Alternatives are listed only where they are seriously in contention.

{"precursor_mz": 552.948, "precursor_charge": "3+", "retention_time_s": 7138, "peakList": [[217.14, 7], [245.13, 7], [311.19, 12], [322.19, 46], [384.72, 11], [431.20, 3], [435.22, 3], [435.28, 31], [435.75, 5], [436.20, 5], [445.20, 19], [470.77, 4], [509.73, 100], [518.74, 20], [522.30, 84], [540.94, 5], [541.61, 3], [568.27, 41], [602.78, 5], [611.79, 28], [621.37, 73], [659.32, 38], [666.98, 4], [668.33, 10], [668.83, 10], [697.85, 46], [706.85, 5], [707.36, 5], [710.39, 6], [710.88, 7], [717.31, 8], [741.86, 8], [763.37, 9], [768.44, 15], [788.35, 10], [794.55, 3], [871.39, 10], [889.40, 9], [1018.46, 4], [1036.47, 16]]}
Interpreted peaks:
| m/z | ion |
|---|---|
| 322.19 | y(2) |
| 435.28 | y(3) |
| 522.30 | y(4) |
| 621.37 | y(5) |
| 311.19 | y(5)++ |
| 768.44 | y(6) |
| 384.72 | y(6)++ |
| 470.77 | y(8)++ |
| 706.85 | y(12)++ |
| 245.13 | b(2) |
| 717.31 | b(6) |
| 788.35 | b(7) |
| 889.40 | b(8) |
| 1036.47 | b(9) |
| 697.85 | y(12)-H2O++ |
| 763.37 | y(13)-H2O++ |
| 871.39 | b(8)-H2O |
| 1018.46 | b(9)-H2O |
| 217.14 | a(2) |
| 435.22 | int(TFVS) |
| 707.36 | y(12)++ 13C |
Peptide matches:
- IMDDLEATFVSLFR - near certain
Modifications: none
Elemental formula: C75H117N17O23S
Calculated monoisotopic mass: 1655.8229 Da
Matched intensity: 56%
Bond coverage: 8 of 13
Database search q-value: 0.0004

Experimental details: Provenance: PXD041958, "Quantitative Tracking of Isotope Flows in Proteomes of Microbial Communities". Sample conditions: organism: acid mine drainage microbial community; material: biofilm; time: time point 0; setting: laboratory bioreactor, 40 °C, aerobic. Proteins were subjected to digestion with trypsin. MS/MS on LTQ Orbitrap Velos, fragmentation by CID.